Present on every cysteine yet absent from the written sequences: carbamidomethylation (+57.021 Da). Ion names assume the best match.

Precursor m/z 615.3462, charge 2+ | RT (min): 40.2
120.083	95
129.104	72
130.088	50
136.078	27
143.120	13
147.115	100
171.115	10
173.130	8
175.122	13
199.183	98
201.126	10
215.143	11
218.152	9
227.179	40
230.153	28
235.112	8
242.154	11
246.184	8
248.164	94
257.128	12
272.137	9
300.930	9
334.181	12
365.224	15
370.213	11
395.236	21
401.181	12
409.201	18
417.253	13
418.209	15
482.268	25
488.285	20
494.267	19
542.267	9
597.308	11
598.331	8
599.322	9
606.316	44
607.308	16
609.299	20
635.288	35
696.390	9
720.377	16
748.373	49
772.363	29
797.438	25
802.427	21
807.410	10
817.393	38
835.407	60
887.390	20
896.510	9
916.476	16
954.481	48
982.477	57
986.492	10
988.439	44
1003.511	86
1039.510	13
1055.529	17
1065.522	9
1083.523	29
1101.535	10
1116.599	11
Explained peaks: y1-H2O at 129.10 | y1-NH3 at 130.09 | y1 at 147.12 | a2 at 199.18 | b2 at 227.18 | y2 at 246.18 | y4 at 417.25 | y5 at 488.29 | b5-NH3 at 597.31 | y6-NH3 at 599.32 | y7 at 802.43 | y8 at 916.48 | y9-NH3 at 986.49 | y9 at 1003.51 | y10 at 1116.60
Ranking: {"ILSNWQANGVK": 0.99}
Chemical formula: C55H88N16O16
Theoretical neutral mass: 1228.6564 Da
Mass error: +17.4 ppm
Matched intensity: 33%
Cleavages seen: 8 of 10
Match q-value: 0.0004
Source protein: DnaD domain protein (BTBSAS_210005, A0A1D2KD25)
Measured neutral mass: 1228.678 Da
Order not fixed by the main ion series: W5-Q6, N8-G9
Likely also present: RDEYALSFTK, charge 2, m/z 615.32; its peaks: y2 at 248.16 | b2 at 272.14 | y3 at 395.24 | b3 at 401.18 | y4 at 482.27 | b5 at 635.29 | b6 at 748.37 | b7 at 835.41 | b8 at 982.48 | b9 at 1083.52

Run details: Recorded for this sample: material: bacterial cells; medium: meat simulation medium; time: exponential growth phase. The peptides come from proteins digested with trypsin. The mass spectrometer used was Q Exactive HF-X, with HCD as the fragmentation method.